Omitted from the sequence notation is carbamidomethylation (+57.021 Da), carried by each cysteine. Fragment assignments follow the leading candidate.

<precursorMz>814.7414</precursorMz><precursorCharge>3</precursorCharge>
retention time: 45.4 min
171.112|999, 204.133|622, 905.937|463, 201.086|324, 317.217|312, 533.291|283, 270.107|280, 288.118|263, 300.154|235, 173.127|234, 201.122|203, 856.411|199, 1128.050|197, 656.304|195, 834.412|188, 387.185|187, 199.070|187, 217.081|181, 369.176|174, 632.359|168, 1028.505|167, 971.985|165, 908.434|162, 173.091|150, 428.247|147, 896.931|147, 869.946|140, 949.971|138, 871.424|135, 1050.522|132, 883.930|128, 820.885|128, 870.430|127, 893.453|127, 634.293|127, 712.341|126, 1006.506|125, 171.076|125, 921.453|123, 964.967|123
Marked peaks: 171.112 is b2, 173.091 is TA internal, 173.127 is SL-CO internal, 199.070 is ES-H2O internal, 201.086 is AE internal, 201.122 is SL internal, 204.133 is y2, 217.081 is ES internal, 270.107 is AES-H2O internal, 288.118 is AES internal, 300.154 is b3, 317.217 is y3, 369.176 is b4-H2O, 387.185 is b4, 428.247 is y4-H2O, 533.291 is y5, 632.359 is y6, 971.985 is y19^2, 1128.050 is y22-NH3^2
Possible peptides:
1) VAESLGTTVTALTVNISDVSELGK plus a calcium ion in place of two protons (+37.947 Da), site not determined | 0.40
Observed mass: 2441.202 Da

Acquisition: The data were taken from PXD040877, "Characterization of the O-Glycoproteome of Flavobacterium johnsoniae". Sample: Flavobacterium johnsoniae UW101. Sample conditions: strain: UW101; material: soluble fraction; extract: SDS-PAGE gel bands, trypsin digest. Digestion enzyme: trypsin. The instrument used was Orbitrap Fusion Lumos.